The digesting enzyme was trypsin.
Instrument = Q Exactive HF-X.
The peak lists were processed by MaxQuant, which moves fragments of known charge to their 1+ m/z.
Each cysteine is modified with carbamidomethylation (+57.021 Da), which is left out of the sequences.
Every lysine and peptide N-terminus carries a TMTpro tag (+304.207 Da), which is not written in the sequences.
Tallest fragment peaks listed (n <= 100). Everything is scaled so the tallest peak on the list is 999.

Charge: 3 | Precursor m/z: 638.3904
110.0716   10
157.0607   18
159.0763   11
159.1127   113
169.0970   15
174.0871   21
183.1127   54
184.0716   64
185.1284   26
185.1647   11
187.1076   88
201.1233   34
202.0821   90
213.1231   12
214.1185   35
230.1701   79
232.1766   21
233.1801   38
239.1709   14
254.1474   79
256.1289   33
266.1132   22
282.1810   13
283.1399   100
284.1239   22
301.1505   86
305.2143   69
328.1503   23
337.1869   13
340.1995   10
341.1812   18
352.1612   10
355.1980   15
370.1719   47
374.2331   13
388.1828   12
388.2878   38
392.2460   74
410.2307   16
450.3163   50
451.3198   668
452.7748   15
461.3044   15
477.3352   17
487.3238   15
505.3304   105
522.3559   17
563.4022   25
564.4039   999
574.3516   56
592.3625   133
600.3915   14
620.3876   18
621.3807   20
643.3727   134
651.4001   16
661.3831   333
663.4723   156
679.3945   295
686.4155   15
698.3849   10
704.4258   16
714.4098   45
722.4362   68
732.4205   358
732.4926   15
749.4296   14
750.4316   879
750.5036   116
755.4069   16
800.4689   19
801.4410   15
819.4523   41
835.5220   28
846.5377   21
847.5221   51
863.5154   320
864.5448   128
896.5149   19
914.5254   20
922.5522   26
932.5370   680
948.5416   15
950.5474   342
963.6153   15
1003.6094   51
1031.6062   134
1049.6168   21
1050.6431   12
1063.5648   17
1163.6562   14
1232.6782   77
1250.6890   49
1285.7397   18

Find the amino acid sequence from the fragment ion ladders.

From precursor m/z 638.3904 and charge 3+, the neutral mass comes to 1912.149 Da.

y ions read from the C-terminal end; the starting point is water plus a proton (19.018):
y1 451.3198: +432.3020 = K(+304.21)
y2 564.4039: +113.0841 = L/I
y3 663.4723: +99.0684 = V
y4 750.5036: +87.0313 = S
y5 864.5448: +114.0412 = N
y6 963.6153: +99.0705 = V
y7 1050.6431: +87.0278 = S
MH+ minus the last y ion: 862.51 = a gap of unknown composition

b series | from N-terminus | start H+ (1.007):
b1 392.2460: +391.2387 = S with the terminal +304.21
b2 505.3304: +113.0844 = L/I
b3 592.3625: +87.0321 = S
b4 679.3945: +87.0320 = S
b5 750.4316: +71.0371 = A
b6 863.5154: +113.0838 = L/I
b7 950.5474: +87.0320 = S
b8 1049.6168: +99.0694 = V
b9 1163.6562: +114.0394 = N
b10 1250.6890: +87.0328 = S
Whole peptide (MH+, less water) minus the last b ion: 644.46 = a gap of unknown composition

Answer: the peptide is SISSALSVNSVLK, with calculated mass 1912.149 Da. The masses do not tell L from I, so that choice is not read from the ladders.

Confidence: firm, 99%
Fragment matches:
SA internal 159.08
SV-28 internal 159.11
SV-18 internal 169.10
NS-28 internal 174.09
IS-18 internal 183.11
NS-18 internal 184.07
AL internal 185.13
SV internal 187.11
IS internal 201.12
NS internal 202.08
VN internal 214.12
SVN-18 internal 283.14
SVN internal 301.15
tag ion 305.21
SVNS internal 388.18
b1 392.25
y1 451.32
a2 477.34
b2-18 487.32
b2 505.33
y2 564.40
b3-18 574.35
b3 592.36
a4 651.40
b4-18 661.38
y3 663.47
b4 679.39
a5 722.44
b5-18 732.42
y4-18 732.49
b5 750.43
y4 750.50
a6 835.52
y5-18 846.54
y5-17 847.52
b6 863.52
y5 864.54
a7 922.55
b7-18 932.54
b7 950.55
y6 963.62
b8-18 1031.61
b8 1049.62
y7 1050.64
b9 1163.66
b10-18 1232.68
b10 1250.69